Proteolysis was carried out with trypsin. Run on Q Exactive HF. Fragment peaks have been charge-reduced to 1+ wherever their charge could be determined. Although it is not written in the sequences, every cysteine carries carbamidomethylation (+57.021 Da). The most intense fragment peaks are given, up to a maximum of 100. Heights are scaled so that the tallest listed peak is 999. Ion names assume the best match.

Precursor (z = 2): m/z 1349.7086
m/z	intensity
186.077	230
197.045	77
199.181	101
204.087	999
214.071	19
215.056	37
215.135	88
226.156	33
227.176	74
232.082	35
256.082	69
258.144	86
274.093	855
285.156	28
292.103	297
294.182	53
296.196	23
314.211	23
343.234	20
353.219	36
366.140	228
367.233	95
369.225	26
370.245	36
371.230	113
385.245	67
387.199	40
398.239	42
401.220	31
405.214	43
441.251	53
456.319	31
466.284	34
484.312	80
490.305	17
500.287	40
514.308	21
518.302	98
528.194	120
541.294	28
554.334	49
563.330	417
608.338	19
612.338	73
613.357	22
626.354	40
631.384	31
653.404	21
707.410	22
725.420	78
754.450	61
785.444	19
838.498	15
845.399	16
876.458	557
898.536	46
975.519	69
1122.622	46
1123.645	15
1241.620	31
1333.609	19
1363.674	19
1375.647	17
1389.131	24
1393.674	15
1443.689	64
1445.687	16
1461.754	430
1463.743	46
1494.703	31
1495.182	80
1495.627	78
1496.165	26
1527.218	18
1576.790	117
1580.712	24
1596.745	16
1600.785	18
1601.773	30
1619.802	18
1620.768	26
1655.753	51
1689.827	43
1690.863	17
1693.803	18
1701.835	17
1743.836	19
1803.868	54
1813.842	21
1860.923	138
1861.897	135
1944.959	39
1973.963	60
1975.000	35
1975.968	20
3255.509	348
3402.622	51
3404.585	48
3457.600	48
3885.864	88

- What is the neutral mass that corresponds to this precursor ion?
  The neutral mass is 2697.403 Da, from (m/z − 1.00728) × 2.

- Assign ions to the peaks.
  285.156 = int(IGN), 369.225 = y3, 370.245 = a5, 398.239 = b5, 466.284 = y4, 563.330 = y5, 608.338 = b7-H2O, 626.354 = b7, 707.410 = b8-H2O, 725.420 = b8, 838.498 = b9, 876.458 = y8, 975.519 = y9, 1461.754 = y13, 1576.790 = y14, 1689.827 = y15, 1803.868 = y16, 1860.923 = y17

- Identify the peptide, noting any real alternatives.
  1. AIGGVIDVIGNIDPNQFVPSEPPPPR (confidence 0.99)